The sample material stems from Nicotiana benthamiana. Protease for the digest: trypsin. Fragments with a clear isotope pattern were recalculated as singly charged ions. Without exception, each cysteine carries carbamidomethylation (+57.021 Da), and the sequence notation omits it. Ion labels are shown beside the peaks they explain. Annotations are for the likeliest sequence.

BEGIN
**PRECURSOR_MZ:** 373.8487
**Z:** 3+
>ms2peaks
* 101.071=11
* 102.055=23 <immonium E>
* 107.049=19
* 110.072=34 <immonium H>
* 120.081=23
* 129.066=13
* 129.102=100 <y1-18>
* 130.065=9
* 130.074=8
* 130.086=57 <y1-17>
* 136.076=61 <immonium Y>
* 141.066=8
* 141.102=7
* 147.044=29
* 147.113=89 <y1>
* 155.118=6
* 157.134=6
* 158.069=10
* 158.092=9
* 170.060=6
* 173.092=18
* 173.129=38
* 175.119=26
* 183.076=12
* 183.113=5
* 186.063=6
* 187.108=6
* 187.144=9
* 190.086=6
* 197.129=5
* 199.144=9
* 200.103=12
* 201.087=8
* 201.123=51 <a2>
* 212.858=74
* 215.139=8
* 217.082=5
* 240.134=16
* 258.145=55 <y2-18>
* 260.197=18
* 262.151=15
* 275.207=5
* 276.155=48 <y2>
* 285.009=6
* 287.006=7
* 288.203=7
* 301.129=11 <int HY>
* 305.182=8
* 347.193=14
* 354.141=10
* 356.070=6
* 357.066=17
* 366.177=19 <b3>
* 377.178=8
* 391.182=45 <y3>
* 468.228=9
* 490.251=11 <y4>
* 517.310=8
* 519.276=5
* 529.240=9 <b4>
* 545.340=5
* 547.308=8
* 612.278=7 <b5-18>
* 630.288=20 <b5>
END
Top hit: DIHYTVDEK [0.99]
Molecular formula: C49H74N12O18 | Calculated monoisotopic mass: 1118.5244 Da | Explained intensity: 52% | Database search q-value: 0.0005 | Neutral mass: 1118.524 Da | Order taken from the database: D1-H3